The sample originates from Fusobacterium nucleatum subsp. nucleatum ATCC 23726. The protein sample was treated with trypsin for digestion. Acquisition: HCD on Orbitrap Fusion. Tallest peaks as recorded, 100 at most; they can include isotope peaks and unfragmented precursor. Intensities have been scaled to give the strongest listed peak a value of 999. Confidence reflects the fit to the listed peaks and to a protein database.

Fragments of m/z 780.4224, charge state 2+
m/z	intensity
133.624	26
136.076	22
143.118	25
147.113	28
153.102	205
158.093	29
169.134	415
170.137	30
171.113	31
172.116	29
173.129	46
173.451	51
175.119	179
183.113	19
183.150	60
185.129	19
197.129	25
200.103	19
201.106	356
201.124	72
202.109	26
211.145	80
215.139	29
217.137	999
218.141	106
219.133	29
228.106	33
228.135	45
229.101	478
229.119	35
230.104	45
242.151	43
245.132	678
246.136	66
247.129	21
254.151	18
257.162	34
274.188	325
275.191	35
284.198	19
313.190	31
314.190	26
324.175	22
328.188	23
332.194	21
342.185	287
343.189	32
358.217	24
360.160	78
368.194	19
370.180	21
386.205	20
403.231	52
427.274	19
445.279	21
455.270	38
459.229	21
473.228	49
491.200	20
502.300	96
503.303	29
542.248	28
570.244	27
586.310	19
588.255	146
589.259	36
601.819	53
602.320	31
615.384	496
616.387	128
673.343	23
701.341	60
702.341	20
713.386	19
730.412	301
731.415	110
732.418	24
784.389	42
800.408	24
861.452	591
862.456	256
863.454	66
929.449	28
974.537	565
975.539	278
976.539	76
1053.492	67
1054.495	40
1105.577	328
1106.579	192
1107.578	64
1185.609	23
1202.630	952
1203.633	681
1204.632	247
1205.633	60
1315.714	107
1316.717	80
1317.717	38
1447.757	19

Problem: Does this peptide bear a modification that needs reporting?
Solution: No.

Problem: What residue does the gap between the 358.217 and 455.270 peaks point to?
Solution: The spacing of 97.053 matches proline (P), whose residue mass is 97.053.

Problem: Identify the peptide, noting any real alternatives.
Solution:
* IMLPMIMDIVEVR 99%

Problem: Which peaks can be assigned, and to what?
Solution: 158.093 (y1-NH3+), 175.119 (y1+), 183.150 (internal LP-CO), 201.106 (internal PM-CO), 201.124 (internal DI-CO), 202.109 (internal PM-CO isotope), 211.145 (internal LP), 217.137 (a2+), 218.141 (a2+ isotope), 229.101 (internal PM), 229.119 (internal DI), 230.104 (internal PM isotope), 245.132 (b2+), 246.136 (b2+ isotope), 257.162 (y2-NH3+), 274.188 (y2+), 275.191 (y2+ isotope), 328.188 (internal DIV), 342.185 (internal MLP), 343.189 (internal MLP isotope), 358.217 (b3+), 360.160 (internal IMD), 386.205 (y3-NH3+), 403.231 (y3+), 427.274 (a4+), 455.270 (b4+), 459.229 (internal MDIV), 473.228 (internal MLPM), 491.200 (internal MIMD), 502.300 (y4+), 503.303 (y4+ isotope), 586.310 (b5+), 588.255 (internal PMIMD), 589.259 (internal PMIMD isotope), 601.819 (y10++), 602.320 (y10++ isotope), 615.384 (y5+), 616.387 (y5+ isotope), 701.341 (internal PMIMDI), 702.341 (internal PMIMDI isotope), 713.386 (y6-NH3+), 730.412 (y6+), 731.415 (y6+ isotope), 732.418 (y6+ 2nd isotope), 861.452 (y7+), 862.456 (y7+ isotope), 863.454 (y7+ 2nd isotope), 974.537 (y8+), 975.539 (y8+ isotope), 976.539 (y8+ 2nd isotope), 1105.577 (y9+), 1106.579 (y9+ isotope), 1107.578 (y9+ 2nd isotope), 1185.609 (y10-NH3+), 1202.630 (y10+), 1203.633 (y10+ isotope), 1204.632 (y10+ 2nd isotope), 1205.633 (y10+ 3rd isotope), 1315.714 (y11+), 1316.717 (y11+ isotope), 1317.717 (y11+ 2nd isotope)

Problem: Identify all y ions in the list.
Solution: y1, y2, y3, y4, y5, y6, y7, y8, y9, y10 and y11.

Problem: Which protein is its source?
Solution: Phosphoenolpyruvate-protein phosphotransferase (ptsP, D5RFR8), residues 391 to 403.

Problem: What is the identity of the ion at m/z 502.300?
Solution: Peak m/z 502.300 -> y4+: the last 4 residues (VEVR), charge 1+.